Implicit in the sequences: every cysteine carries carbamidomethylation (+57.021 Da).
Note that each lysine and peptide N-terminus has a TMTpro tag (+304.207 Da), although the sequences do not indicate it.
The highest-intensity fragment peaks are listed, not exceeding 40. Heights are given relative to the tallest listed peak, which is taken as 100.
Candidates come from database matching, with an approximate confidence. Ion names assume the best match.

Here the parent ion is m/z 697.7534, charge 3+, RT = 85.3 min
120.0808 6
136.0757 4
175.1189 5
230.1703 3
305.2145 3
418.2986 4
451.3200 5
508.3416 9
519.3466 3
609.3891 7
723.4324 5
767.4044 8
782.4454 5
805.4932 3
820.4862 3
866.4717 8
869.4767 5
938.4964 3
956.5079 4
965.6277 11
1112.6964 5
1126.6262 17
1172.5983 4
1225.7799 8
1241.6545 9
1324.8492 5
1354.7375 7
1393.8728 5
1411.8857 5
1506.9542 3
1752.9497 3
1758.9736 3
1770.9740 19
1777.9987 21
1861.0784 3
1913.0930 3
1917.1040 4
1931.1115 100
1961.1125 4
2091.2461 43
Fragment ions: 175.1189 y1 +R, 767.4044 y6, 866.4717 y7 +V, 1126.6262 y9 +FL, 1241.6545 y10 +D, 1354.7375 y11 +L, 965.6277 b3 +KLD, 1112.6964 b4 +F, 1225.7799 b5 +L, 1324.8492 b6 +V, 1411.8857 b7 +S, 1393.8728 b7-H2O, 1506.9542 b8-H2O, 2091.2461 precursor, 120.0808 imm. F, 136.0757 imm. Y, 305.2145 tag ion
Suggested sequence: KLDFLVSIYTQR
Confidence: 0.99
Modified residues: only the fixed ones
Formula: C85[13C]14H161N19[15N]4O25
Calculated monoisotopic mass: 2090.2385 Da
Mass error: -0.1 ppm
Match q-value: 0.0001

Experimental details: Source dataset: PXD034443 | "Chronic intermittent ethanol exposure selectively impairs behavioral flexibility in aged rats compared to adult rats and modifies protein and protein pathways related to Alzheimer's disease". The sample comes from Rattus norvegicus. Recorded for this sample: material: hippocampus; time: aged (70 weeks old at start); tmt mix: ethanol gavage and water gavage rats; fraction: 3. enzyme=trypsin. The measurements were made on Q Exactive HF.